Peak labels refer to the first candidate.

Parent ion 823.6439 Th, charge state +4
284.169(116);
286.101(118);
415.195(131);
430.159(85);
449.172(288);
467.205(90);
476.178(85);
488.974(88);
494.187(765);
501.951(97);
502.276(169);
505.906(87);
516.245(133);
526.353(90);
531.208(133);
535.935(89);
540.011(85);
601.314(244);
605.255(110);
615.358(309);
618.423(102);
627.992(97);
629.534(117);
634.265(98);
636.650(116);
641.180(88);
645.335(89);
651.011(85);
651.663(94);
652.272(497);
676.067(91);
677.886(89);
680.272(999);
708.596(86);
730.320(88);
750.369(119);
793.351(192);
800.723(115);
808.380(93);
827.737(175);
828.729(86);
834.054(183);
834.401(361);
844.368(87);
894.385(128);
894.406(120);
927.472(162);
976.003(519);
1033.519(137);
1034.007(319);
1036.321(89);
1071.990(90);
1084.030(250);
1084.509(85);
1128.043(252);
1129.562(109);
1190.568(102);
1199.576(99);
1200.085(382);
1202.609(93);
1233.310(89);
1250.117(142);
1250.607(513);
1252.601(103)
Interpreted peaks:
y2	284.169
y4	502.276
y5	615.358
y11(2+)	601.314
y17(2+)	927.472
y18(2+)	976.003
y18(3+)	651.011
y19(2+)	1033.519
y20(2+)	1084.030
y23(2+)	1199.576
y24(2+)	1250.117
b4	494.187
b5	680.272
b6	793.351
b7	894.406
y23-H2O(2+)	1190.568
b4-H2O	476.178
a5	652.272
internal DWL	415.195
internal DWLT	516.245
Shortlist:
#1 [Carbamidomethyl]-SSFDWLTGSSTDPLVDHTSPSSDSLLFAHK 35%
Neutral mass: 3290.546 Da

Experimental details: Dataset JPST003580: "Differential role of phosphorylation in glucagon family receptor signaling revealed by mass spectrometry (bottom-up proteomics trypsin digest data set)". Sample species: Homo sapiens. Recorded for this sample: strain: FreeStyle 293-F; material: cells; treatment: glucagon (1-29); dose: 1 µM; time: 10 min. Proteolytic enzyme: trypsin.